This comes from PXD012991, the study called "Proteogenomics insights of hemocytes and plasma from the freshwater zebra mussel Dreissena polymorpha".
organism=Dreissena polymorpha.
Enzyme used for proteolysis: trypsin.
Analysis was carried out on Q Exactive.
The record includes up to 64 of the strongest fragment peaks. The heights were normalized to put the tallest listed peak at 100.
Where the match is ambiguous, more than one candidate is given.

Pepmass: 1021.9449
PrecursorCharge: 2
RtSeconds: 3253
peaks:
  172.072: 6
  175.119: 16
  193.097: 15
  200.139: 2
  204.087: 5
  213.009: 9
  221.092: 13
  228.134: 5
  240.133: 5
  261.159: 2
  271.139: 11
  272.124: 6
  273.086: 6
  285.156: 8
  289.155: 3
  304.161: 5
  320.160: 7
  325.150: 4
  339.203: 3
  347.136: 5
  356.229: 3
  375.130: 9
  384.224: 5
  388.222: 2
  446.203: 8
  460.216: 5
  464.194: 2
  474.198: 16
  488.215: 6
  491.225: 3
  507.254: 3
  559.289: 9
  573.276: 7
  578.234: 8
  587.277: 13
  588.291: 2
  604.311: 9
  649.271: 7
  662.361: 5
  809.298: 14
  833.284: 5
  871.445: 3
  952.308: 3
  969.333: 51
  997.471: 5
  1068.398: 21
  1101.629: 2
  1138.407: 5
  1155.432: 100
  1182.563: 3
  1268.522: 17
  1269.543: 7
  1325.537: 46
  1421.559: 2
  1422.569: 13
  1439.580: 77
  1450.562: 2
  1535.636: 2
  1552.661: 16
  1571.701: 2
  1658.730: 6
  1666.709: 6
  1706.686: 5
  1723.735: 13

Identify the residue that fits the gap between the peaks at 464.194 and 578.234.
A residue mass of 114.043, that of asparagine (N), matches the observed gap of 114.040.

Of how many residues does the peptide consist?
It contains 18 residues.

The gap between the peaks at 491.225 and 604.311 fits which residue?
They sit 113.086 apart, and that matches leucine or isoleucine (L/I) (residue mass 113.084).

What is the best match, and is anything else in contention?
1. GYVGNINGISVC(+57.02)C(+57.02)ANC(+57.02)ER | almost certain, 99%

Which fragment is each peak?
175.119: y1 +R | 304.161: y2 +E | 464.194: y3 +C(+57.02) | 578.234: y4 +N | 649.271: y5 +A | 809.298: y6 +C(+57.02) | 969.333: y7 +C(+57.02) | 1068.398: y8 +V | 1155.432: y9 +S | 1268.522: y10 +I | 1325.537: y11 +G | 1439.580: y12 +N | 1552.661: y13 +I | 1666.709: y14 +N | 1723.735: y15 +G | 221.092: b2 +GY | 320.160: b3 +V | 491.225: b5 +GN | 604.311: b6 +I | 952.308: y7-NH3 | 1138.407: y9-NH3 | 1421.559: y12-H2O | 1535.636: y13-NH3 | 474.198: b5-NH3 | 587.277: b6-NH3 | 193.097: a2 | 172.072: internal GN | 200.139: internal NI-CO | 228.134: internal NI | 271.139: internal VGN | 285.156: internal GNI | 347.136: internal SVC(+57.02) | 384.224: internal VGNI

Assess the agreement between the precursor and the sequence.
The calculated m/z equals 1021.9457; accordingly, the error equals -0.8 ppm.